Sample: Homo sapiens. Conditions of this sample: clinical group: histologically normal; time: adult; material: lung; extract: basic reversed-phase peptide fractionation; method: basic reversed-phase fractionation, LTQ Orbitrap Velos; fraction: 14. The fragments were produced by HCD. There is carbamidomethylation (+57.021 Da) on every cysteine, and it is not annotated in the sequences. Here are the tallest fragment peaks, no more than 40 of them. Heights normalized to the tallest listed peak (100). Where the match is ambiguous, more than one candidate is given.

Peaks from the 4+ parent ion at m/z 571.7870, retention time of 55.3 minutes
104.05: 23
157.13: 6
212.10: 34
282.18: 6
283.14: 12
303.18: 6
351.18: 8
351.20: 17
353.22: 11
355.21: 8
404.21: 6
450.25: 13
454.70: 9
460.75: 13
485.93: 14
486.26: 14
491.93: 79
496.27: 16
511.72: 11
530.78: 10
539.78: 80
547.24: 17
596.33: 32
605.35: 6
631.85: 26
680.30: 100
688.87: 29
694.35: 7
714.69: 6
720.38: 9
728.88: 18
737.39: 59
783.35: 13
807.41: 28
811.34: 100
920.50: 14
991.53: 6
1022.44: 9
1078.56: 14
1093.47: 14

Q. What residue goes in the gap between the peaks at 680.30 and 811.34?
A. The spacing comes out at 131.04. That corresponds to methionine (M), residue mass 131.04.

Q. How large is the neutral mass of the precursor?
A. It is 2283.119 Da, since (m/z − 1.00728) × 4 gives that value.

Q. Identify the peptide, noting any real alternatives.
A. (carb)-VAHVDDMPNALSALSDLHAHK
ID confidence: 0.99
Alternatives: none

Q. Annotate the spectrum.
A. 811.34 -> b7 | 680.30 -> b6 | 539.78 -> y10 2+ | 491.93 -> y14 3+ | 737.39 -> y14 2+ | 212.10 -> int(PN) | 596.33 -> y11 2+ | 688.87 -> y13 2+ | 807.41 -> y7 | 631.85 -> y12 2+ | 104.05 -> Imm-M | 728.88 -> y14-NH3 2+ | 547.24 -> b10 2+ | 496.27 -> y9 2+ | 920.50 -> y8 | 1078.56 -> y10 | 1093.47 -> b10 | 783.35 -> a7 | 450.25 -> b4 | 460.75 -> y8 2+ | 283.14 -> b5 2+ | 511.72 -> b9 2+ | 530.78 -> y10-H2O 2+ | 720.38 -> y6 | 1022.44 -> b9 | 454.70 -> b8 2+ | 355.21 -> y3 | 351.18 -> b3 | 714.69 -> y20 3+ | 404.21 -> y7 2+ | 605.35 -> y5 | 303.18 -> y5 2+ | 991.53 -> y9

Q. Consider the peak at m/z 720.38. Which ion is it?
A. The identity of the m/z 720.38 peak is y6: the last 6 residues (DLHAHK), charge 1+.

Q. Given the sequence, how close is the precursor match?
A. The theoretical value, m/z 571.7839, yields a relative error of +5.4 ppm.